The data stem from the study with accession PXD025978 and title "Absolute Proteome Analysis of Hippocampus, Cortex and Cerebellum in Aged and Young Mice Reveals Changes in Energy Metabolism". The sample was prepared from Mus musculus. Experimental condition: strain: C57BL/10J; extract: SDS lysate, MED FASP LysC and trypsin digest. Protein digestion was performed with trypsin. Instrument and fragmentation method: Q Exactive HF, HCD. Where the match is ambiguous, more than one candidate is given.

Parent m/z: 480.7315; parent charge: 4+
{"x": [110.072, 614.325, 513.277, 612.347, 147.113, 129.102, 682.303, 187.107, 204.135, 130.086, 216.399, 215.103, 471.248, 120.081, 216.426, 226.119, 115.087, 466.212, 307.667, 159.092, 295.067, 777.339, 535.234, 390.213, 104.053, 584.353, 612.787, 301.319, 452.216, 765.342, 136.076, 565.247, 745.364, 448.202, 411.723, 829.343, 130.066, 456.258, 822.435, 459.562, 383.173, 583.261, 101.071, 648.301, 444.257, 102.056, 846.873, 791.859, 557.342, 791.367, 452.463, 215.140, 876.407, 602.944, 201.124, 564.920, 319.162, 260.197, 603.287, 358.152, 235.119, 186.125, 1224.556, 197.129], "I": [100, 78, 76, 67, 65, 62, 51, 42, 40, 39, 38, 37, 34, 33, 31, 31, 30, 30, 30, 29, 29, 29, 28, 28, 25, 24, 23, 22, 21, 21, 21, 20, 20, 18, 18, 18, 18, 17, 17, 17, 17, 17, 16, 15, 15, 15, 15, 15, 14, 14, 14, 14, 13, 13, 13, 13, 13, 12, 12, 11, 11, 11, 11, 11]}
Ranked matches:
1. LPQGYHPNHVEEEWGK 99%
Mods: none; Formula: C87H122N24O26; Calculated mass: 1918.8962 Da; Precursor mass error: +0.4 ppm; Backbone bonds with an ion: 9 of 15; Species: Mus musculus
Peak annotations: 101.07 is immonium Q, 102.06 is immonium E, 110.07 is immonium H, 129.10 is y1-H2O, 130.09 is y1-NH3, 136.08 is immonium Y, 147.11 is y1, 159.09 is immonium W, 186.13 is y2-H2O, 187.11 is y2-NH3, 204.14 is y2, 358.15 is int. GYH, 390.21 is y3, 452.46 is y15 4+, 583.26 is int. PQGYH, 602.94 is y15 3+, 612.79 is y10 2+, 648.30 is y5, 777.34 is y6, 791.37 is y13 2+, 846.87 is y14-NH3 2+, 876.41 is y7, 1224.56 is y10
Probably mixed in: RAIDGVM(ox)FSEGDK/3 at m/z 480.90, with 319.16 is y3, 448.20 is y4, 456.26 is b4, 513.28 is b5, 535.23 is y5, 612.35 is b6, 682.30 is y6, 829.34 is y7